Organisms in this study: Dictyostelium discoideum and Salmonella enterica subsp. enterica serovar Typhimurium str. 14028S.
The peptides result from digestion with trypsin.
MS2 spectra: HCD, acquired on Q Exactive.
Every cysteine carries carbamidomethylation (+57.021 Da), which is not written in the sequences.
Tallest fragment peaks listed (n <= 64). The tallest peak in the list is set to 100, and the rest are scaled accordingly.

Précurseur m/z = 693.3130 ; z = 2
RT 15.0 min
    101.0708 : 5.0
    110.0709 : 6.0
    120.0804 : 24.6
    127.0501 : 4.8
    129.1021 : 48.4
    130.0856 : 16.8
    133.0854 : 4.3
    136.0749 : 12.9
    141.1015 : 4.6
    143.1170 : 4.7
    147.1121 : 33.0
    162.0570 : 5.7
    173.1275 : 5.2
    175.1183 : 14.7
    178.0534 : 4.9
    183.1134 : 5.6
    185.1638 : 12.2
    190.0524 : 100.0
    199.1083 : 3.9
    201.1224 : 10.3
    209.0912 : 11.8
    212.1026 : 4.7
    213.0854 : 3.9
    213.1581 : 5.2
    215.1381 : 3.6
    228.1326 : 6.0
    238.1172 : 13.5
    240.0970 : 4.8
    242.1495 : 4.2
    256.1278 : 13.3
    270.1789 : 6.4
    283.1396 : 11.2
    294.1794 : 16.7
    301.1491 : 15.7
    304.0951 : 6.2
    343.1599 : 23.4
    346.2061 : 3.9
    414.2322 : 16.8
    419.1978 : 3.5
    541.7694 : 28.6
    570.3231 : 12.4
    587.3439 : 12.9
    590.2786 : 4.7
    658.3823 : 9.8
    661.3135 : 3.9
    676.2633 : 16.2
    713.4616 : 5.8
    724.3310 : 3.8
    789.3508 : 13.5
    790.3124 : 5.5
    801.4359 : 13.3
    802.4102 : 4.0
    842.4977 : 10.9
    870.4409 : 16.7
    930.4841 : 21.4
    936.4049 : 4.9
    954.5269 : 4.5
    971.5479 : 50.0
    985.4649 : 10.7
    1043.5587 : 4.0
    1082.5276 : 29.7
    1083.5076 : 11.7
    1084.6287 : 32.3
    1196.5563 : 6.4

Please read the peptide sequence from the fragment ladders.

The precursor m/z of 693.3130 at charge 2+ translates to a neutral mass of 1384.611 Da.

y series read C-terminus first; origin at water plus a proton (19.018):
y1 147.1121: +128.0943 = K
y2 294.1794: +147.0673 = F
y4 570.3231: +276.1437 = maybe L/I + Y; order not shown
y6 870.4409: +300.1178 = maybe H + Y, or N + W; order not shown
y7 985.4649: +115.0240 = D
y8 1082.5276: +97.0627 = P
y9 1196.5563: +114.0287 = N
Beyond the last y ion, up to the whole peptide (MH+): 189.06 = M(+15.99) with the terminal +42.01

Start at 1.007 (a proton) and follow the b series from the N-terminus:
b1 190.0524: +189.0451 = M(+15.99) with the terminal +42.01
b2 304.0951: +114.0427 = N

From these steps alone: (ac)-M(ox)NPD<300.1178><276.1437>FK.

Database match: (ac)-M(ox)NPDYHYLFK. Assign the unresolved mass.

- YH: calculated 300.122, observed 300.1178
- YL: calculated 276.147, observed 276.1437
The peptide's calculated mass is 1384.612 Da.

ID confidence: 99%
Interpreted peaks: y1 +K 147.1121; y2 +F 294.1794; y4 +YL 570.3231; y6 +YH 870.4409; y7 +D 985.4649; y8 +P 1082.5276; y8^2+ 541.7694; y9 +N 1196.5563; b1 +(ac)-M(ox) 190.0524; b2 +N 304.0951; y1-H2O 129.1021; y1-NH3 130.0856; y9-NH3^2+ 590.2786; b2-CH4SO 240.0970; a1 162.0570; parent-CH4SO^2+ 661.3135; int PDYHYL 789.3508; immonium H 110.0709; immonium F 120.0804; immonium Y 136.0749